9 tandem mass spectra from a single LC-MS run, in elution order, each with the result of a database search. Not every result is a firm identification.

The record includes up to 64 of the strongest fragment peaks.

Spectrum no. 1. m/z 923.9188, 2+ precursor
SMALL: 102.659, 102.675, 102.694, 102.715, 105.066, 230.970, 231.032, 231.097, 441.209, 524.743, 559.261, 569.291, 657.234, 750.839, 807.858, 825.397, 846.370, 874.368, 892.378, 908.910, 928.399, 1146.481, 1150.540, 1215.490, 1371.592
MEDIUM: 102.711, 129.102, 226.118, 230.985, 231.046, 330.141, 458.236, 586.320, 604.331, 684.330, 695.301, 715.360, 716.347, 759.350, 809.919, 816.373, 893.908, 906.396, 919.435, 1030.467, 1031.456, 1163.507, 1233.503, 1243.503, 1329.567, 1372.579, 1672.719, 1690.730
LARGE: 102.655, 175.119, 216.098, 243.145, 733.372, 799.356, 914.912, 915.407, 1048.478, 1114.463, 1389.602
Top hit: SQNKPEDEADEW(ox)ARR (0.70); else other (0.30)
Precursor neutral mass: 1845.823 Da
Peak assignments:
y1 +R 175.119
y4 +W(ox)AR 604.331
y5 +E 733.372
y7 +AD 919.435
y8 +E 1048.478
y8^2+ 524.743
y9 +D 1163.507
y11 +PE 1389.602
y11^2+ 695.301
y12^2+ +K 759.350
y13^2+ +N 816.373
b2 +SQ 216.098
b3 +N 330.141
b4 +K 458.236
b6 +PE 684.330
b7 +D 799.356
b8 +E 928.399
b10 +AD 1114.463
b11 +E 1243.503
b14 +W(ox)AR 1672.719
y4-H2O 586.320
y5-H2O 715.360
y5-NH3 716.347
y8-H2O 1030.467
y8-NH3 1031.456
y9-NH3 1146.481
y11-H2O 1371.592
y11-NH3 1372.579
y12-NH3^2+ 750.839
y13-NH3^2+ 807.858
b4-NH3 441.209
p-H2O^2+ 914.912
p-NH3^2+ 915.407
internal NK 243.145
internal EW(ox)AR 559.261
internal PEDEAD 657.234

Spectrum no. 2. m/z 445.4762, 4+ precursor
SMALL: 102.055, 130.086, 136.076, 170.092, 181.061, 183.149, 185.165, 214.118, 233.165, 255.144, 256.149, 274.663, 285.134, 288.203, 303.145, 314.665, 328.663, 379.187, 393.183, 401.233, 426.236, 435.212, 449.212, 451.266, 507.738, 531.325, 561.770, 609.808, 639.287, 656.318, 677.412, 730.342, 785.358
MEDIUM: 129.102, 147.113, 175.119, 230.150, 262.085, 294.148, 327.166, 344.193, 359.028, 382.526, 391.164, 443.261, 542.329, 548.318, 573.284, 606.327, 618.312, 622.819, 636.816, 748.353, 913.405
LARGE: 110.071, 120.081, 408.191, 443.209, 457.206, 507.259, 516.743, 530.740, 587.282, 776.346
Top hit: YREW(kyn)HHFLVVNM(ox)K (0.90)
Calculated mass: 1777.8722 Da
Precursor error: +1.9 ppm
Protein match: Phosphatidylethanolamine-binding protein 1 (PEBP1, P30086)
Residues: 81-93
Precursor neutral mass: 1777.876 Da
Peak assignments:
y1 +K 147.113
y2 +M(ox) 294.148
y3 +N 408.191
y4 +V 507.259
y5 +V 606.327
b3 +YRE 449.212
b4 +W(kyn) 639.287
b5 +H 776.346
b6 +H 913.405
b6^2+ 457.206
b7^2+ +F 530.740
b8^2+ +L 587.282
b9^2+ +V 636.816
y1-H2O 129.102
y1-NH3 130.086
y2-CH4SO 230.150
y3-CH4SO 344.193
y3-NH3 391.164
y4-CH4SO 443.261
y5-CH4SO 542.329
b2-NH3 303.145
a5 748.353
internal VN 214.118
internal NM(ox) 262.085
internal HF 285.134
imm(E) 102.055
imm(H) 110.071
imm(F) 120.081
imm(Y) 136.076

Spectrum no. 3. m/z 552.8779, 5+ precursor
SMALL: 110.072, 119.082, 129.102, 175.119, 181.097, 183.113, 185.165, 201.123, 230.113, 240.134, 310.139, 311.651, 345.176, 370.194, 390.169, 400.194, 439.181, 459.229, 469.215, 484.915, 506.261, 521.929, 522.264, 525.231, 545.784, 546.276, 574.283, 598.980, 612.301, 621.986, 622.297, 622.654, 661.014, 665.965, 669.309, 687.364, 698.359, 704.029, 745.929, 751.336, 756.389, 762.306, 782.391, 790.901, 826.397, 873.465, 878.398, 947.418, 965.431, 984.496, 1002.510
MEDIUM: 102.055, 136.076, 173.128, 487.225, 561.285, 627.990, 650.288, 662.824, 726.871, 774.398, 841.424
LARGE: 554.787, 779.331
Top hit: NRESYEVSLTQKTDPSVRPMHER isolated at M+1 (0.99)
Calculated mass: 2758.3457 Da
Protein match: OCIA domain-containing protein 1 (OCIAD1, Q9NX40)
Residues: 206-228
Precursor neutral mass: 2759.353 Da (M+1 peak)
Peak assignments:
y1 +R 175.119
y5 669.309
y8^2+ +SVR 506.261
y9^2+ +P 554.787
y9^3+ 370.194
y10^2+ +D 612.301
y11^2+ +T 662.824
y12^2+ +K 726.871
y12^3+ 484.915
y13^2+ +Q 790.901
y14^2+ +T 841.424
y14^3+ 561.285
y15^3+ +L 598.980
y16^3+ +S 627.990
y17^3+ +V 661.014
y18^3+ +E 704.029
b3 +NRE 400.194
b4 +S 487.225
b5 +Y 650.288
b6 +E 779.331
b6^2+ 390.169
b7 +V 878.398
b8 +S 965.431
b14^2+ 826.397
y9-H2O^2+ 545.784
y9-NH3^2+ 546.276
y13-NH3^2+ 782.391
b4-H2O 469.215
b6-NH3 762.306
b8-H2O 947.418
a4 459.229
a5 622.297
a6 751.336
internal SL-CO 173.128
internal SL-H2O 183.113
internal SL 201.123
internal TQ 230.113
internal KTD 345.176
internal RPMH 522.264
imm(E) 102.055
imm(H) 110.072
imm(Y) 136.076

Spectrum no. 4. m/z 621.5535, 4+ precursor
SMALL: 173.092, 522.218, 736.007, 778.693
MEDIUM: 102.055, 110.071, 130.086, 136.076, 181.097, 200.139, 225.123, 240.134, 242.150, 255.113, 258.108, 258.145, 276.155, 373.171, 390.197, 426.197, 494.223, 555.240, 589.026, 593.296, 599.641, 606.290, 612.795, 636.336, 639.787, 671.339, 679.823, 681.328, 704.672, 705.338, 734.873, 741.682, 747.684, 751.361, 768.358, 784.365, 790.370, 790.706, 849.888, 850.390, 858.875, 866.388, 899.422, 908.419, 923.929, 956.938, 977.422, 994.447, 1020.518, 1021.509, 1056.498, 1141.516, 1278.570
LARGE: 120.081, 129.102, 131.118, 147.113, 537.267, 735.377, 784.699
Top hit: IQEAKDVYKEHFQDDVFNEK isolated at M+1 (0.99)
Calculated mass: 2481.1812 Da
Protein match: Nicotinamide phosphoribosyltransferase (NAMPT, P43490)
Residues: 80-99
Precursor neutral mass: 2482.185 Da (M+1 peak)
Peak assignments:
y1 +K 147.113
y2 +E 276.155
y3 +N 390.197
y4 +F 537.267
y5 +V 636.336
y6 +D 751.361
y7 +D 866.388
y8 +Q 994.447
y9 +F 1141.516
y10 +H 1278.570
y10^2+ 639.787
y12^2+ +KE 768.358
y13^2+ +Y 849.888
y14^2+ +V 899.422
y15^2+ +D 956.938
y17^2+ +AK 1056.498
y17^3+ 704.672
y18^3+ +E 747.684
y19^3+ +Q 790.370
b2 +IQ 242.150
b11^2+ 671.339
b15^2+ 923.929
y1-H2O 129.102
y1-NH3 130.086
y2-H2O 258.145
y3-NH3 373.171
y8-NH3 977.422
b2-NH3 225.123
internal AK 200.139
internal QE 258.108
imm(E) 102.055
imm(H) 110.071
imm(F) 120.081
imm(Y) 136.076
y19^3+ 13C 790.706
y13^2+ 13C 850.390

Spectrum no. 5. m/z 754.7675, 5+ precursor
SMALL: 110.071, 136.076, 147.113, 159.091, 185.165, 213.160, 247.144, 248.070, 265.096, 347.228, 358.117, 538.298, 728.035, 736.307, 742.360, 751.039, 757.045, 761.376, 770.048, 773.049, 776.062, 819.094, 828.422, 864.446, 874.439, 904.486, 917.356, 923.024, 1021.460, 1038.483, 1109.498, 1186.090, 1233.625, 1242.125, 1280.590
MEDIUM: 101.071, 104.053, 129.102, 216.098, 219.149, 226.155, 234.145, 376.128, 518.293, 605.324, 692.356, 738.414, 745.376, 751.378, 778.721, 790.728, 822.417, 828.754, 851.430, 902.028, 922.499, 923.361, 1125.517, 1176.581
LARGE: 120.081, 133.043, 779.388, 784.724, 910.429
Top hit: IVTHSLSPSPKPFTSSFHGSSSTIC(cam)SQMSSSGNLSK isolated at M+2 (0.99)
Calculated mass: 3766.7931 Da
Protein match: Muscular LMNA-interacting protein (MLIP, Q5VWP3)
Residues: 368-403
Precursor neutral mass: 3768.801 Da (M+2 peak)
Peak assignments:
y1 +K 147.113
y2 +S 234.145
y3 +L 347.228
y5 +GN 518.293
y6 +S 605.324
y7 +S 692.356
y8 +S 779.388
y9 +M 910.429
y10 +Q 1038.483
y11 +S 1125.517
b2 +IV 213.160
b5 +THS 538.298
b7 +LS 738.414
b9 +PS 922.499
b21^3+ 728.035
b22^3+ +S 757.045
b23^3+ +T 790.728
b24^2+ +I 1242.125
b24^3+ 828.422
y1-H2O 129.102
y8-H2O 761.376
y10-NH3 1021.460
b9-H2O 904.486
b23-H2O^2+ 1176.581
b24-NH3^2+ 1233.625
a2 185.165
internal SQ 216.098
internal PK 226.155
internal C(cam)S 248.070
internal C(cam)SQ-H2O 358.117
internal C(cam)SQ 376.128
imm(Q) 101.071
imm(M) 104.053
imm(H) 110.071
imm(F) 120.081
imm(C(cam)) 133.043
b24^3+ 13C 828.754

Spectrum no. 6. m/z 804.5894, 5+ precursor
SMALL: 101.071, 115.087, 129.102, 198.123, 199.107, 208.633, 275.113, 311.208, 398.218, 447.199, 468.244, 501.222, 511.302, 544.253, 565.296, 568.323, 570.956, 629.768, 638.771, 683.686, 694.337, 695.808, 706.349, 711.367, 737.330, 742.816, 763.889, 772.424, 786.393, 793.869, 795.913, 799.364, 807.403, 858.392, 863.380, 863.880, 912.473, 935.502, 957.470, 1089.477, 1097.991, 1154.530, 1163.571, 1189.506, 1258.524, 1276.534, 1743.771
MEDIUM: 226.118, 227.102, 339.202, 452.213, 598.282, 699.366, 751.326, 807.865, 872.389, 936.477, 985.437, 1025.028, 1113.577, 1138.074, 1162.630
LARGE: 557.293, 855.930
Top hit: C(cam)PEHLTDHGAASPQLEPEPQIPSGQLDPGPRPPSYSR isolated at M+1 (0.90)
Calculated mass: 4016.9075 Da
Protein match: EMILIN-3 (EMILIN3, Q9NT22)
Residues: 129-165
Precursor neutral mass: 4017.911 Da (M+1 peak)
Peak assignments:
y6 706.349
y10 1113.577
y10^2+ 557.293
y14^2+ 763.889
y15^2+ +S 807.403
y16^2+ +P 855.930
y16^3+ 570.956
y17^2+ +I 912.473
y19^2+ +PQ 1025.028
y19^3+ 683.686
y21^2+ +PE 1138.074
b11 1189.506
b12 +S 1276.534
b12^2+ 638.771
b14^2+ +PQ 751.326
b14^3+ 501.222
b15^2+ +L 807.865
b16 +E 1743.771
b16^2+ 872.389
b18^2+ +PE 985.437
b20^2+ +PQ 1097.991
b21^2+ +I 1154.530
b12-H2O 1258.524
b12-H2O^2+ 629.768
b14-NH3^2+ 742.816
b16-H2O^2+ 863.380
b16-NH3^2+ 863.880
b20-NH3^2+ 1089.477
internal PQ-CO 198.123
internal PE-CO 199.107
internal PQ 226.118
internal PE 227.102
internal PQL 339.202
internal PEPQ 452.213
internal PQLE 468.244
internal PQLEP 565.296
internal PSGQLD 598.282
internal PQLEPE 694.337
imm(Q) 101.071

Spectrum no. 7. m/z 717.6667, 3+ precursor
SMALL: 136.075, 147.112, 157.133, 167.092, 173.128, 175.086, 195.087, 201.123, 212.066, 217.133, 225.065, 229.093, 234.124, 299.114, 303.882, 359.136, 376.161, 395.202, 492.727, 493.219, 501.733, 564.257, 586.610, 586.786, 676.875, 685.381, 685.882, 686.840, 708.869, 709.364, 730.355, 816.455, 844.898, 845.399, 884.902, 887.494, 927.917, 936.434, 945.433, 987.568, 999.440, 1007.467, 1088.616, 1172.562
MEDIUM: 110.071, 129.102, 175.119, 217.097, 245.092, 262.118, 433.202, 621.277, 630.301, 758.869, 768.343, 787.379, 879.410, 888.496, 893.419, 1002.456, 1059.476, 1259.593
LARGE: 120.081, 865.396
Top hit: FNNW(ox)GGSLSLGHPFGATGC(cam)R (0.75); else other (0.25)
Precursor neutral mass: 2149.978 Da
Peak assignments:
y1 +R 175.119
y4 +TGC(cam) 493.219
y5 +A 564.257
y6 +G 621.277
y7 +F 768.343
y8 +P 865.396
y8^2+ 433.202
y9 +H 1002.456
y9^2+ 501.733
y10 +G 1059.476
y11 +L 1172.562
y11^2+ 586.786
y12 +S 1259.593
y12^2+ 630.301
y13^2+ +L 686.840
y14^2+ +S 730.355
y15^2+ +G 758.869
y16^2+ +G 787.379
y18^2+ +NW(ox) 945.433
b2 +FN 262.118
b3 +N 376.161
y9-H2O^2+ 492.727
y17-H2O^2+ 879.410
y18-H2O^2+ 936.434
b2-NH3 245.092
b3-NH3 359.136
a2 234.124
internal GH-CO 167.092
internal SL-CO 173.128
internal GH 195.087
internal SL 201.123
internal NN 229.093
internal SLGH 395.202
imm(H) 110.071
imm(F) 120.081

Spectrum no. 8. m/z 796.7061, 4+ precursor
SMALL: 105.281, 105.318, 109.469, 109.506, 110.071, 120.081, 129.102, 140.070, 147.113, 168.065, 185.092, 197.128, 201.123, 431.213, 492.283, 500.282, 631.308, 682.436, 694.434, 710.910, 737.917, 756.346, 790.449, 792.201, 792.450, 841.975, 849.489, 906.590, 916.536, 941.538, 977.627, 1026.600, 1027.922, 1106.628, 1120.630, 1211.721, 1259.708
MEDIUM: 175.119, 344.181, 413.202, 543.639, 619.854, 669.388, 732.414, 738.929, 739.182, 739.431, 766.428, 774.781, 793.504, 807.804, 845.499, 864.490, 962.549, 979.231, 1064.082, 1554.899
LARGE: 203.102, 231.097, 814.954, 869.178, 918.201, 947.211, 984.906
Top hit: TELSFALVNRKPVVPGHVLVC(cam)PLRPVER isolated at M+1 (0.99)
Calculated mass: 3181.7910 Da
Protein match: Bis(5'-adenosyl)-triphosphatase (FHIT, P49789)
Residues: 19-46
Precursor neutral mass: 3182.795 Da (M+1 peak)
Peak assignments:
y1 +R 175.119
y4 +PVE 500.282
y10^2+ 619.854
y11^2+ +V 669.388
y12^2+ +H 737.917
y12^3+ 492.283
y13^2+ +G 766.428
y14^2+ +P 814.954
y14^3+ 543.639
y15^2+ +V 864.490
y17^2+ +PV 962.549
y18^2+ +K 1026.600
y20^3+ +NR 774.781
y21^3+ +V 807.804
y22^3+ +L 845.499
y23^3+ +A 869.178
y24^3+ +F 918.201
y25^3+ +S 947.211
y26^3+ +L 984.906
y26^4+ 738.929
y27^3+ +E 1027.922
b2 +TE 231.097
b3 +L 344.181
b4 +S 431.213
b11 1259.708
b14 +PVV 1554.899
y7-NH3 849.489
b4-H2O 413.202
b6-H2O 631.308
a2 203.102
p-NH3^4+ 792.201
internal PV 197.128
internal LS 201.123
imm(H) 110.071
imm(F) 120.081
y26^4+ 13C 739.182
y26^4+ 13C2 739.431
p-NH3^4+ 13C 792.450

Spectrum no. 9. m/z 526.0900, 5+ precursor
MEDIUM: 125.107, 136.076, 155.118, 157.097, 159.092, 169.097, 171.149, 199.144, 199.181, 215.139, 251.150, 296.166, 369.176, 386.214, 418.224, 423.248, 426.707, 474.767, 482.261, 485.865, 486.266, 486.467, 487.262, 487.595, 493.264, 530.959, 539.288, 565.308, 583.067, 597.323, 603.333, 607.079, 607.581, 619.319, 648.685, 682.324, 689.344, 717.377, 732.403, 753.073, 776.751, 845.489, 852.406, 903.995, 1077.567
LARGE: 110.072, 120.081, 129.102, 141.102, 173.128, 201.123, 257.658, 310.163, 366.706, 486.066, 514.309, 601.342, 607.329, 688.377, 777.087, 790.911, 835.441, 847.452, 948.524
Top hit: LSPAAELHLIFNNKEIFSSPNRK isolated at M+1 (0.99)
Calculated mass: 2624.4075 Da
Protein match: Myomesin-3 (MYOM3, Q5VTT5)
Residues: 1031-1053
Precursor neutral mass: 2625.414 Da (M+1 peak)
Peak assignments:
y4 514.309
y4^2+ 257.658
y5 +S 601.342
y6 +S 688.377
y7 +F 835.441
y7^2+ 418.224
y8 +I 948.524
y8^2+ 474.767
y9 +E 1077.567
y9^2+ 539.288
y10^2+ +K 603.333
y12^2+ +NN 717.377
y13^2+ +F 790.911
y14^2+ +I 847.452
y14^3+ 565.308
y15^2+ +L 903.995
y16^3+ +H 648.685
y19^3+ +AEL 753.073
y20^3+ +A 776.751
y21^5+ +P 485.865
b2 +LS 201.123
y1-H2O 129.102
a2 173.128
internal PA-CO 141.102
internal PA 169.097
internal LH 251.150
internal PAAE 369.176
internal PAAEL 482.261
internal PAAELH 619.319
imm(H) 110.072
imm(F) 120.081
y21^5+ 13C 486.066
y21^5+ 13C2 486.266
y21^5+ 13C3 486.467
y20^3+ 13C 777.087

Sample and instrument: Source organism: Homo sapiens. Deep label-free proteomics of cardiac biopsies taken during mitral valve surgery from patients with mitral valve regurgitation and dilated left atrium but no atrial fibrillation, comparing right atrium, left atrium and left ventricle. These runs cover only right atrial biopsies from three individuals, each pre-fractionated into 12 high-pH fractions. The sample: material: right atrium biopsy; clinical group: mitral valve regurgitation; fraction: 6. Proteins were cut into peptides with trypsin. MS/MS on Q Exactive, fragmentation by HCD.